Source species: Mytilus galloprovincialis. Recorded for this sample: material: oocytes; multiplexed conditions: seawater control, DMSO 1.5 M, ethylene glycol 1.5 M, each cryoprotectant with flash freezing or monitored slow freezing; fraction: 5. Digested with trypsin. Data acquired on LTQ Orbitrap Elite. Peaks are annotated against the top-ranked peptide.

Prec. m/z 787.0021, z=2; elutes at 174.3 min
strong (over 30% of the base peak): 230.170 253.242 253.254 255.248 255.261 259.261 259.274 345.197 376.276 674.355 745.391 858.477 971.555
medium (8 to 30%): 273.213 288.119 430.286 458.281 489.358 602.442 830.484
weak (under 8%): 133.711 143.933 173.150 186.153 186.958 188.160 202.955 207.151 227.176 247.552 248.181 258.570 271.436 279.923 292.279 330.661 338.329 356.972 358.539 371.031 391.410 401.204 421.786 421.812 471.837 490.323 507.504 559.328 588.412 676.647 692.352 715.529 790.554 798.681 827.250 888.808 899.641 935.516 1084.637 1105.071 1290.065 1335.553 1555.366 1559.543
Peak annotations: 227.176 = int LI | 230.170 = intact tag | 288.119 = int TDA | 345.197 = b1 | 376.276 = y1 | 401.204 = int ITDA | 430.286 = a2 | 458.281 = b2 | 489.358 = y2 | 559.328 = b3 | 602.442 = y3 | 674.355 = b4 | 715.529 = y4 | 745.391 = b5 | 830.484 = a6 | 858.477 = b6 | 899.641 = y6 | 971.555 = b7 | 1084.637 = b8
Ranked matches:
  (+229.16)-DITDALILIK(+229.16)	firm
PTMs: a TMT 6/10/11-plex tag on the N-terminus and a TMT 6/10/11-plex tag on K10; Chemical formula: C67[13C]8H131N13[15N]2O20; Precursor error: -0.5 ppm; Explained intensity: 48%; Protein: Aconitate hydratase, mitochondrial (MGAL_10B008954, A0A8B6CGZ3); Organism: Mytilus galloprovincialis; Measured neutral mass: 1571.990 Da